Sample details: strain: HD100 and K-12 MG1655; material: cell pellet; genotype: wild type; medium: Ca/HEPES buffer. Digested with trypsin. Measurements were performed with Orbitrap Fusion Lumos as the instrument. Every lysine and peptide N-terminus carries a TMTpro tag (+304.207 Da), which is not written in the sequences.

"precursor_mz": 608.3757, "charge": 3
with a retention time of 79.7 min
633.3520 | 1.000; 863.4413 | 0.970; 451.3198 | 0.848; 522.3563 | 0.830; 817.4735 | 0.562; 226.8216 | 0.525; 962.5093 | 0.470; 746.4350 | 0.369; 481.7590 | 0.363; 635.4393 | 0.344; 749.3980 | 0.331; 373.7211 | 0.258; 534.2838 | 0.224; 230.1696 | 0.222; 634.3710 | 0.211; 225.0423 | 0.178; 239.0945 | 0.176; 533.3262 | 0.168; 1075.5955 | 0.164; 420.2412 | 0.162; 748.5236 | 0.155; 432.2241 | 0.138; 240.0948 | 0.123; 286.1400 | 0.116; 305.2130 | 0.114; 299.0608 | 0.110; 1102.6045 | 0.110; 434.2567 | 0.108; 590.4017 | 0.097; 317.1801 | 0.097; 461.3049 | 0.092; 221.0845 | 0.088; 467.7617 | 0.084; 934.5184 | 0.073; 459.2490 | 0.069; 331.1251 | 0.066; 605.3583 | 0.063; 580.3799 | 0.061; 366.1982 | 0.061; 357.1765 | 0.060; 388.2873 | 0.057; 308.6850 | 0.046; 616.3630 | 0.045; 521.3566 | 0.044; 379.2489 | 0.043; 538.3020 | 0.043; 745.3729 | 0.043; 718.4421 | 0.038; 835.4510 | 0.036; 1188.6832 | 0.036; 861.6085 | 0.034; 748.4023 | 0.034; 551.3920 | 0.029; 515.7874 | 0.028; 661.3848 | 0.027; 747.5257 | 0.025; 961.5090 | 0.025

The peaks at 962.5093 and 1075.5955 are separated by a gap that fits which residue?
Between the peaks lies a gap of 113.0862, matching leucine or isoleucine (L/I), for which the residue mass is 113.0841.

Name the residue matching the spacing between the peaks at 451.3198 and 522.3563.
The residue mass of alanine (A) is 71.0371, which matches the gap of 71.0365.

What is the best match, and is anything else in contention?
1) EVTDNVLLIAK, probability 0.99

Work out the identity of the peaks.
305.2130 whole tag, 331.1251 internal-TDN, 434.2567 b1, 451.3198 y1, 522.3563 y2, 533.3262 b2, 616.3630 b3-H2O, 634.3710 b3, 635.4393 y3, 748.5236 y4, 749.3980 b4, 835.4510 a5, 861.6085 y5, 863.4413 b5, 934.5184 a6, 962.5093 b6, 1075.5955 b7, 1188.6832 b8

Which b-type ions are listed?
b1, b2, b3, b4, b5, b6, b7 and b8.

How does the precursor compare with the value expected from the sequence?
Against the calculated m/z of 608.3760, the error is -0.5 ppm.